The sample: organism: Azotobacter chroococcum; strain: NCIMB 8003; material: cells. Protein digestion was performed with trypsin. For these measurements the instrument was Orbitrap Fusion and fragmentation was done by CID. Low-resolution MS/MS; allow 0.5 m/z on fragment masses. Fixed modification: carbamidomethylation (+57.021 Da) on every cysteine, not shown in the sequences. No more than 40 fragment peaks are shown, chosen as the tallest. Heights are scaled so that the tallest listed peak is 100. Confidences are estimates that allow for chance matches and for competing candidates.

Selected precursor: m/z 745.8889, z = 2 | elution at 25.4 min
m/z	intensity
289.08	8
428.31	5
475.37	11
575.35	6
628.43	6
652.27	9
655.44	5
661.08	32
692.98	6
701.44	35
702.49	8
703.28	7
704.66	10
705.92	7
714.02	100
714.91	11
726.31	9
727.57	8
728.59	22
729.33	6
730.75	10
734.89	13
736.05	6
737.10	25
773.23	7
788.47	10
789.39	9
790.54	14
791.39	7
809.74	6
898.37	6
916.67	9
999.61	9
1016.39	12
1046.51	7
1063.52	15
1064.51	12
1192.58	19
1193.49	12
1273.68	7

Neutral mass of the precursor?
Neutral mass = 2 × (m/z − 1.00728) = 1489.763 Da.

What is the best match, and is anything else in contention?
GLKEM(+15.99)QSPESVAAK
Estimated probability: 99%

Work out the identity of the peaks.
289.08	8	unassigned
428.31	5	b4
475.37	11	y5
575.35	6	b5
628.43	6	unassigned
652.27	9	unassigned
655.44	5	unassigned
661.08	32	y12(2+)
692.98	6	unassigned
701.44	35	y7
702.49	8	y7 13C
703.28	7	unassigned
704.66	10	unassigned
705.92	7	unassigned
714.02	100	unassigned
714.91	11	unassigned
726.31	9	unassigned
727.57	8	unassigned
728.59	22	unassigned
729.33	6	unassigned
730.75	10	unassigned
734.89	13	unassigned
736.05	6	unassigned
737.10	25	precursor-18(2+)
773.23	7	unassigned
788.47	10	y8
789.39	9	unassigned
790.54	14	b7
791.39	7	b7 13C
809.74	6	unassigned
898.37	6	y9-18
916.67	9	y9
999.61	9	unassigned
1016.39	12	b9
1046.51	7	y10-17
1063.52	15	y10
1064.51	12	y10 13C
1192.58	19	y11
1193.49	12	y11 13C
1273.68	7	b12

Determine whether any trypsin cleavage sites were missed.
The enzyme failed to cut after K3, giving a count of 1.